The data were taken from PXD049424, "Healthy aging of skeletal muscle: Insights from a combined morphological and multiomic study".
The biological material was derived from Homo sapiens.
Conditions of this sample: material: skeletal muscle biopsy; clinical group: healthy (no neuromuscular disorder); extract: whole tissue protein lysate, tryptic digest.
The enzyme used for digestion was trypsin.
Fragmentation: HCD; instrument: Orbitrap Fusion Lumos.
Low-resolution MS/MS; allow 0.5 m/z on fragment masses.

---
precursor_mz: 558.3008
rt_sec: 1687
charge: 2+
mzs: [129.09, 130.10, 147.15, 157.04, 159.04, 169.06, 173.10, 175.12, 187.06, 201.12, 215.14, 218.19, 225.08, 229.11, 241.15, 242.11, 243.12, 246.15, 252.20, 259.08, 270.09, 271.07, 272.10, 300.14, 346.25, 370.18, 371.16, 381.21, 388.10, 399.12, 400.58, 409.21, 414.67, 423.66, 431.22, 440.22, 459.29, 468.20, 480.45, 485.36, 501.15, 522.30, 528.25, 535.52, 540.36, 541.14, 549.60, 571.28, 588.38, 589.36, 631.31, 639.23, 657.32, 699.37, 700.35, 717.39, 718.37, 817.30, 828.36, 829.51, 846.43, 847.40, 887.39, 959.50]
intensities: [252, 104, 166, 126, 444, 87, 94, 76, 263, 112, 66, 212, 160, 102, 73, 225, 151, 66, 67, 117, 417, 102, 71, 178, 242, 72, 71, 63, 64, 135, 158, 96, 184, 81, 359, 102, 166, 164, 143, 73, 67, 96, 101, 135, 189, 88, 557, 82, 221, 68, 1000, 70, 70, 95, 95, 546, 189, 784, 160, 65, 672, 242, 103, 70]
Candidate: [Formyl]-QLEEEIKAK (90%)
Modified residues: formylation on the N-terminus; Formula: C48H82N12O18; Monoisotopic mass: 1114.5870 Da; Mass error: +0.0 ppm; Matched intensity: 46%; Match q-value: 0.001; Precursor neutral mass: 1114.587 Da; Residues the ladder does not order: none
Peaks accounted for: a_1 or y_1-H2O 129.09, y_1 147.15, b_1 157.04, y_2-NH3 201.12, y_2 218.19, a_2 242.11, b_2-H2O 252.20, b_2 270.09, y_3 346.25, b_3-H2O 381.21, b_3 399.12, y_4 459.29, y_8^2 480.45, b_8^2 485.36, b_4 528.25, parent-H2O^2 549.60, y_5 588.38, y_5+i 589.36, b_5-H2O 639.23, b_5 657.32, y_6-H2O 699.37, y_6-NH3 700.35, y_6 717.39, y_6+i 718.37, y_7 846.43, y_7+i 847.40, y_8 959.50